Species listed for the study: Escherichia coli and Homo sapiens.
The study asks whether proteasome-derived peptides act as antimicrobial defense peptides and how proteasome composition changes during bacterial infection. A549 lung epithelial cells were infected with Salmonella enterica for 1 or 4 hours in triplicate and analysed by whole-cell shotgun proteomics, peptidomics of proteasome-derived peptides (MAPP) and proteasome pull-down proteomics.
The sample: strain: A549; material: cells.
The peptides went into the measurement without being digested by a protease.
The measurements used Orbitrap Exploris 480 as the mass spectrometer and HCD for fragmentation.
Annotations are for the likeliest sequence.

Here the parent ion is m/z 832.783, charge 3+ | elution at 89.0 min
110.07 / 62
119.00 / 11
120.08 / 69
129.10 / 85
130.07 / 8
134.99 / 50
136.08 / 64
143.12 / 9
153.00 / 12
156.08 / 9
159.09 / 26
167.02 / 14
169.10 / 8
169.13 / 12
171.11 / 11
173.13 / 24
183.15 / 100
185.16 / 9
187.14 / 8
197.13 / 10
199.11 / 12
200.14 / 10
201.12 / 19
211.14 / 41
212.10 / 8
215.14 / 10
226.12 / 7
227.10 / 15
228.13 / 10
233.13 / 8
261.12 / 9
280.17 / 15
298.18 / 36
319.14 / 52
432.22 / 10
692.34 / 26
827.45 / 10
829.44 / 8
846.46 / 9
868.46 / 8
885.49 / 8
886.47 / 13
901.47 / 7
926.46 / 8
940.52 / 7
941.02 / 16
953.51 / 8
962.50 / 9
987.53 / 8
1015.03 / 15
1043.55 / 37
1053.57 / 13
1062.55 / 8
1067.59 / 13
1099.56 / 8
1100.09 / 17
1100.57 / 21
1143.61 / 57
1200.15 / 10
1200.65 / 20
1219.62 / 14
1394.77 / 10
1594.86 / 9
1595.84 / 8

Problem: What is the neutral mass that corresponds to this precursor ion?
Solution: Applying (m/z − 1.00728) × 3 yields 2495.327 Da.

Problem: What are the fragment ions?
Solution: a2 = 183.15; imm. F = 120.08; imm. Y = 136.08; imm. H = 110.07; y21++ = 1143.61; y2 = 319.14; b2 = 211.14; y19++ = 1043.55; b3 = 298.18; y5 = 692.34; int LS-CO = 173.13; y22++ 13C = 1200.65; int LS = 201.12; y20++ = 1100.09; y18++ = 1015.03; b3-H2O = 280.17; int PE = 227.10; y10 = 1219.62; y15++ = 886.47; int PV-CO = 169.13; int PE-CO = 199.11; int LG = 171.11; y3 = 432.22; int LGG = 228.13; y22++ = 1200.15; int PV = 197.13; int LG-CO = 143.12; int PY = 261.12; int PY-CO = 233.13

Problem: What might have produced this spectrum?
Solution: PLSLGGSLGLRPEPPVSFPYLHY
Estimated confidence: secure

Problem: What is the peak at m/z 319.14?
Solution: m/z 319.14: y2, the last 2 residues (HY), charge 1+.